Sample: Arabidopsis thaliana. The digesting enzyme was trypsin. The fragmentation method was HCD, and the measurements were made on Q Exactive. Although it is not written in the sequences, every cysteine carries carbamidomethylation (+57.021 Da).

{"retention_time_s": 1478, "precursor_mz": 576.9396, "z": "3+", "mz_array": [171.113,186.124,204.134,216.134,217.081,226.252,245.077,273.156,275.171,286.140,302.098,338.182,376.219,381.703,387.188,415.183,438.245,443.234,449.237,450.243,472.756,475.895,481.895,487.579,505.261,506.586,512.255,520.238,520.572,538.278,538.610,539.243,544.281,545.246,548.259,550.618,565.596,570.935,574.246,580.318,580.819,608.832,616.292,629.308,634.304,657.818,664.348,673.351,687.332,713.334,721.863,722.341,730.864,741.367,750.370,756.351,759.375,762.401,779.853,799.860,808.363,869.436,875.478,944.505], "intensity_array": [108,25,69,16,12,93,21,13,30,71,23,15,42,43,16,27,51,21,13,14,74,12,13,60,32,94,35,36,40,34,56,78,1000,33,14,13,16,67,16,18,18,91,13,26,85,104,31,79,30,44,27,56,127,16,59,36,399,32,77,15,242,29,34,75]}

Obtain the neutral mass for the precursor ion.
First m/z − 1.00728, then × 3: 1727.797 Da.

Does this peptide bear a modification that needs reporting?
Yes, phosphorylation on S8.

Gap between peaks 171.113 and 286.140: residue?
The gap equals 115.027 and corresponds to aspartate (D), which has a residue mass of 115.027.

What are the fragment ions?
b2 (171.113), y2-H2O (186.124), y2 (204.134), int(SK) (216.134), int(DE-CO) (217.081), int(DE) (245.077), int(GSK) (273.156), y3 (275.171), b3 (286.140), int(GDE) (302.098), y4 (376.219), y7^2+ (381.703), a4 (387.188), b4 (415.183), y8^2+ (438.245), y9-H3PO4^2+ (472.756), y13^3+ (481.895), y5 (505.261), y14^3+ (520.238), y14^3+ 13C (520.572), y15^3+ (539.243), p-H3PO4^3+ (544.281), b10^2+ (548.259), p-H2O^3+ (570.935), y11-H3PO4^2+ (580.318), y11-H3PO4^2+ 13C (580.819), y12-H3PO4^2+ (608.832), y6-H2O (616.292), y11^2+ (629.308), y6 (634.304), y12^2+ (657.818), y13-H3PO4^2+ (673.351), b7 (687.332), y13-H2O^2+ (713.334), y13^2+ (722.341), y14-H3PO4^2+ (730.864), b8-H3PO4 (756.351), y15-H3PO4^2+ (759.375), y7 (762.401), y14^2+ (779.853), y15^2+ (808.363), b9-H3PO4 (869.436), y8 (875.478), y9-H3PO4 (944.505)

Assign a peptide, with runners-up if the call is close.
LGDEGSKS[+79.9663]IKEETAGK
Confidence: fairly high